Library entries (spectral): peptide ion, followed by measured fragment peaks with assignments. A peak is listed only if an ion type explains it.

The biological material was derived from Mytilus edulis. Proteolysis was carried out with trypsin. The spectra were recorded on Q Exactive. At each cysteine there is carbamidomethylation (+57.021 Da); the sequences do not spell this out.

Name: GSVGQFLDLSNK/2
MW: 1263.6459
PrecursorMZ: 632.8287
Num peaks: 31
88.039 15 imm. D
101.071 18 imm. Q
117.065 12 a2
120.080 44 imm. F
127.050 6 b2-H2O
129.102 73 y1-H2O
130.085 6 y1-NH3
145.060 13 b2
147.113 29 y1
157.096 14 int(VG)
186.087 30 int(GQ)
201.123 15 int(LS)
202.081 27 int(SN)
226.118 73 b3-H2O
229.117 20 int(LD)
244.129 23 b3
261.155 45 y2
285.155 16 int(VGQ)
301.150 24 b4
333.154 12 int(GQF)
348.187 67 y3
376.185 39 int(FLD)
461.270 63 y4
473.752 12 y8-H2O++
576.296 65 y5
689.379 60 y6
836.449 83 y7
947.472 16 y8-NH3
964.508 12 y8
1004.507 25 b10
1021.527 100 y9
P(correct): 99%